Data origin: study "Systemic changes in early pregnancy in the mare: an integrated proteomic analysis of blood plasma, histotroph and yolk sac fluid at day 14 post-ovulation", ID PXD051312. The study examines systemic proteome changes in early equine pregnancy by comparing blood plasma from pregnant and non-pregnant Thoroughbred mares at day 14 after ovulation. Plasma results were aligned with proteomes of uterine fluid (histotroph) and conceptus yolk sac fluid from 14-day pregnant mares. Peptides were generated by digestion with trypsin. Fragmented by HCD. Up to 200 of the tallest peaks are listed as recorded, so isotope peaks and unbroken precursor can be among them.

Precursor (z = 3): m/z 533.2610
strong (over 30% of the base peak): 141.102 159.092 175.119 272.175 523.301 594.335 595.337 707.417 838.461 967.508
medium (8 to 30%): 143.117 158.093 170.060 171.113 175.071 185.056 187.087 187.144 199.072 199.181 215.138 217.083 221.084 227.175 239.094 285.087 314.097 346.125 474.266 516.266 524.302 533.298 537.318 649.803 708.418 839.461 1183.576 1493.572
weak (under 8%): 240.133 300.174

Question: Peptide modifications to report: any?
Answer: No modifications to list.

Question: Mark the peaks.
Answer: 158.09 y1-NH3, 159.09 Imm-W, 175.12 y1, 199.07 internal SE-H2O, 217.08 internal SE, 272.18 a2, 300.17 b2, 346.13 internal SEE, 523.30 y4, 524.30 y4 isotope, 594.34 y5, 595.34 y5 isotope, 649.80 y11^2, 707.42 y6, 708.42 y6 isotope, 838.46 y7, 839.46 y7 isotope, 967.51 y8, 1183.58 y10

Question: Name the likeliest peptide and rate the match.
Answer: IWDSEEMLAGYKR
How sure: 99%
Other contenders: nothing close

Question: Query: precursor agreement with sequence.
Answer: By calculation the m/z is 533.2608, which means an error of +0.3 ppm.

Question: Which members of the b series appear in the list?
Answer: b2.

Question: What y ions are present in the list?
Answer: y1, y4, y5, y6, y7, y8, y10 and y11.